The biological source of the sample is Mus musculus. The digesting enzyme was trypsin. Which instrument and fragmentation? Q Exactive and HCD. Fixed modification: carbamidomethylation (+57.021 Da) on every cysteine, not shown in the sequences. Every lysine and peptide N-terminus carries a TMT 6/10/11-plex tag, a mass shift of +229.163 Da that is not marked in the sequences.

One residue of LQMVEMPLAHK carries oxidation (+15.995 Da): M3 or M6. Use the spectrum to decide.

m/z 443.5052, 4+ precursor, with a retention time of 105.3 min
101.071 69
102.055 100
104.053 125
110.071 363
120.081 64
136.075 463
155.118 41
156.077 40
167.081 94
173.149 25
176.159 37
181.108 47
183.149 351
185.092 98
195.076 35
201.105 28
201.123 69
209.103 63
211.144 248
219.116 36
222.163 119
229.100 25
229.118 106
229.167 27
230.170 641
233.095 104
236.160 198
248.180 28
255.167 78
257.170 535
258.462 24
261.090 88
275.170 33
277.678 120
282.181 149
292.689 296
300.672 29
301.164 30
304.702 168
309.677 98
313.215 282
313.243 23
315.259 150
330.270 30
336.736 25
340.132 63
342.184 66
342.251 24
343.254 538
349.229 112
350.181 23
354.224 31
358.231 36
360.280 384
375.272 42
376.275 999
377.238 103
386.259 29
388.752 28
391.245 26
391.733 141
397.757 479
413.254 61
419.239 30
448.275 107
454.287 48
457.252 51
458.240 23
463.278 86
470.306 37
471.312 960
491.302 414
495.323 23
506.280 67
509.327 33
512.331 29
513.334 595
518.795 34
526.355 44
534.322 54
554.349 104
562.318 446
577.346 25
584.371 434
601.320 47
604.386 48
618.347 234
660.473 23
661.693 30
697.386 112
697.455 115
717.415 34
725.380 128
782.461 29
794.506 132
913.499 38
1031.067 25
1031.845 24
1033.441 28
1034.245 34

Localized to M3: LQM[Oxidation]VEMPLAHK. A modification at M3 accounts for y6++ at 463.278, b3 at 618.347 and b4 at 717.415, whereas one at M6 does not.

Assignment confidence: 99%
Peak annotations:
376.275: y1
513.334: y2
257.170: y2++
584.371: y3
292.689: y3++
697.455: y4
349.229: y4++
794.506: y5
397.757: y5++
463.278: y6++
343.254: b1
471.312: b2
618.347: b3
717.415: b4
495.323: y2-H2O
518.795: y7-H2O++
454.287: b2-NH3
554.349: b3-CH4SO
601.320: b3-NH3
782.461: b5-CH4SO
913.499: b6-CH4SO
315.259: a1
181.108: int AH-CO
183.149: int PL-CO
201.105: int MP-CO
201.123: int VE-CO
209.103: int AH
211.144: int PL
229.100: int MP
229.118: int VE
233.095: int EM-CO
261.090: int EM
282.181: int PLA
342.184: int MPL
419.239: int PLAH
101.071: Imm-Q
102.055: Imm-E
104.053: Imm-M
110.071: Imm-H
230.170: cleaved tag